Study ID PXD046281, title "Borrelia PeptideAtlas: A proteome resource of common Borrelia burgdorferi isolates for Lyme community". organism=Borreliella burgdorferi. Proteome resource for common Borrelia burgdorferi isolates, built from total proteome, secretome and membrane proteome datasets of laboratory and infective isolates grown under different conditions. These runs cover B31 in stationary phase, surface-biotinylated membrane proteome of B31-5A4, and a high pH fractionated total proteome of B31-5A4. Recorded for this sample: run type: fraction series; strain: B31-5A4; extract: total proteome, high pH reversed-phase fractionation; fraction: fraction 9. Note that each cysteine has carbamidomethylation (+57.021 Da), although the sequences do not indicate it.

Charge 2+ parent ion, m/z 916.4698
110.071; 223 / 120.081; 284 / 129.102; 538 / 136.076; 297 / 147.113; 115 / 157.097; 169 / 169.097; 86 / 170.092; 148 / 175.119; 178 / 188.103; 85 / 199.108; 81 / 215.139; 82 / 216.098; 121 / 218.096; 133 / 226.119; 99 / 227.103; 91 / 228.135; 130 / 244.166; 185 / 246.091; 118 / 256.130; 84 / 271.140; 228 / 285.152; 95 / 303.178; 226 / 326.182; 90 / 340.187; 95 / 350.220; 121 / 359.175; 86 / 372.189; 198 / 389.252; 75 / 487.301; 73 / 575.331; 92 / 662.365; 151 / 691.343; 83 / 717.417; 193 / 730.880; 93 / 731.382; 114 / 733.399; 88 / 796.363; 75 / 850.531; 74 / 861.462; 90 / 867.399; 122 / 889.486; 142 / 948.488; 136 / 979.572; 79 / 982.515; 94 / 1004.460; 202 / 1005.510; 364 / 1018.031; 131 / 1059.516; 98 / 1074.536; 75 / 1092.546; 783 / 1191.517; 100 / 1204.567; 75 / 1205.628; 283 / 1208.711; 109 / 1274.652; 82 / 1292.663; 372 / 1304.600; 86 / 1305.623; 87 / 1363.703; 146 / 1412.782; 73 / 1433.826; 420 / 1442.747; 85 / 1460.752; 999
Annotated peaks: {"PA internal": 169.097, "y1": 175.119, "SQ-CO internal": 188.103, "TP internal": 199.108, "TL internal": 215.139, "SQ internal": 216.098, "PAS internal": 256.130, "y3": 389.252, "y4": 575.331, "y5": 662.365, "y14++": 730.880, "y14++ isotope": 731.382, "y6": 733.399, "y7": 861.462, "b9-NH3": 867.399, "y8": 948.488, "y9": 1005.510, "y10-H2O": 1074.536, "y10": 1092.546, "y11": 1205.628, "y12-H2O": 1274.652, "y12": 1292.663, "y13": 1363.703, "y14-H2O": 1442.747, "y14": 1460.752}
Top candidate: (ac)-IN(deam)TPASLSGSQASWTLR
Assignment confidence: 80%
Lower-ranked matches: (ac)-INTPASLSGSQASWTLR as its M+1 isotope, probability 5%
Precursor neutral mass: 1830.925 Da